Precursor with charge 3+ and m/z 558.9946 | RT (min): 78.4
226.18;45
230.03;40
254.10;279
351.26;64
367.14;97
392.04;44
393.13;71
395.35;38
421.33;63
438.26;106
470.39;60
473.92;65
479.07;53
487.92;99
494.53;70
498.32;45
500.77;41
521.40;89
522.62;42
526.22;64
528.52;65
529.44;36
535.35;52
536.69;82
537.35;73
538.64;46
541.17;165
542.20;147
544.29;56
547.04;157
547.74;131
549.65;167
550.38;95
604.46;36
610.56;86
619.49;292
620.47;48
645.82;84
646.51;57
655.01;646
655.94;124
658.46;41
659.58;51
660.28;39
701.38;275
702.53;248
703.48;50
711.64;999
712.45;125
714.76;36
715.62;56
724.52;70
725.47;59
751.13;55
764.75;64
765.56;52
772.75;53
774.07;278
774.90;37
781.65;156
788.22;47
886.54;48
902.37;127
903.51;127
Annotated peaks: y6 = 604.46; y7 = 701.38; y9 = 886.54; y12^2+ = 619.49; y13^2+ = 655.01; y14^2+ = 711.64; b2 = 254.10; b3 = 367.14; b4 = 438.26; b9^2+ = 487.92; b10^2+ = 536.69; y13-18^2+ = 645.82; a2 = 226.18
Assignment: (+26.02)-INIAIHTGKPGMVIGK, 0.60
Measured neutral mass: 1673.962 Da

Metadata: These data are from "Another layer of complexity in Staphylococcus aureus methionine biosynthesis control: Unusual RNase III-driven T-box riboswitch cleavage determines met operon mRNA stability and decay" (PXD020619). In terms of species, the sample is from Staphylococcus aureus subsp. aureus str. Newman. Proteolytic enzyme: trypsin. Dissociation method: CID. MS2 resolution: low (0.5 m/z tolerance).